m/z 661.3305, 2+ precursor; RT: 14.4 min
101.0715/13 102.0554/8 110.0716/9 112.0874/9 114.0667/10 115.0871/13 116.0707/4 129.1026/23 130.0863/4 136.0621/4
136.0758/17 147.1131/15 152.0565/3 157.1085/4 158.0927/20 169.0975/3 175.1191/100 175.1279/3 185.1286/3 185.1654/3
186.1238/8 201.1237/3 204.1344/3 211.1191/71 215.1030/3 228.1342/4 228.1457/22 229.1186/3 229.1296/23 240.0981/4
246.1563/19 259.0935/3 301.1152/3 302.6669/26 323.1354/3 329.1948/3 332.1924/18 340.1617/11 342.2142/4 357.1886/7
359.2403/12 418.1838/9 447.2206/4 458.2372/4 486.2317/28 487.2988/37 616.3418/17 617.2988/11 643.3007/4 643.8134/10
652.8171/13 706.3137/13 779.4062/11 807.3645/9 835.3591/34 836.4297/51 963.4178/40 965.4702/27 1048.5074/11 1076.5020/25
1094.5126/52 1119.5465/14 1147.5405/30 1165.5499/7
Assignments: Q immonium 101.0715 | E immonium 102.0554 | R-NH3 immonium 112.0874 | Y immonium 136.0758 | y1-H2O 157.1085 | y1-NH3 158.0927 | y1 175.1191 | internal IA 185.1286 | b2-NH3 211.1191 | b2 228.1457 | y2-NH3 229.1296 | y2 246.1563 | internal EE 259.0935 | a3 329.1948 | b3-NH3 340.1617 | y3-NH3 342.2142 | b3 357.1886 | y3 359.2403 | b7++ 418.1838 | a4 458.2372 | b4 486.2317 | y4 487.2988 | y5 616.3418 | y10-NH3++ 617.2988 | precursor-NH3++ 652.8171 | b6 706.3137 | y6 779.4062 | a7 807.3645 | b7 835.3591 | y7 836.4297 | b8 963.4178 | y8 965.4702 | a9 1048.5074 | b9 1076.5020 | y9 1094.5126 | a10 1119.5465 | b10 1147.5405
Call: AREEGYEQIAR (confident)
PTMs: none
Formula: C55H88N18O20
Precursor mass error: +3.2 ppm
Explained intensity: 80%
Cleavages seen: 9 of 10
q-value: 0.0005
Measured neutral mass: 1320.646 Da
Order not shown by the fragments: A1-R2

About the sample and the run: Conditions of this sample: organism: mouse gut metagenome; material: faeces. The enzyme used for digestion was trypsin. MS/MS on Q Exactive HF, fragmentation by HCD.